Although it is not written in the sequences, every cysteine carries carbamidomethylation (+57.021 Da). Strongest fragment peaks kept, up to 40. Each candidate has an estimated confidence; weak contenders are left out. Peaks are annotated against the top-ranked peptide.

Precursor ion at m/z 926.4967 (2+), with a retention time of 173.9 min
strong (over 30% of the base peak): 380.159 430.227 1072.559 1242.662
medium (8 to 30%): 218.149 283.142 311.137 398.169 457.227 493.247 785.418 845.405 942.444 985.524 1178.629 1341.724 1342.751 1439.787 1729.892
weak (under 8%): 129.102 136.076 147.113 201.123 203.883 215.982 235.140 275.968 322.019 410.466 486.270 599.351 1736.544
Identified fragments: y1-H2O = 129.102, Imm-Y = 136.076, y1 = 147.113, y2-NH3 = 201.123, y2 = 218.149, a2 = 283.142, b2 = 311.137, b3-H2O = 380.159, b3 = 398.169, y4 = 430.227, b4-H2O = 493.247, y8 = 785.418, y10 = 985.524, y11 = 1072.559, y13 = 1242.662, y14 = 1341.724
Proposed peptide: FYSIVGLSSLGAQVPDAK
How sure: 99%
Calculated monoisotopic mass: 1850.9778 Da
Matched intensity: 71%
Cleavages seen: 10 of 17
Species: Homo sapiens

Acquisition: Origin (species): Homo sapiens. Sample details: strain: K562; treatment: none (nuclear proteome); extract: nuclear extract, FASP digest; method: label-free, SAX fractionation; fraction: SAX pH 5. Fragmentation technique: HCD.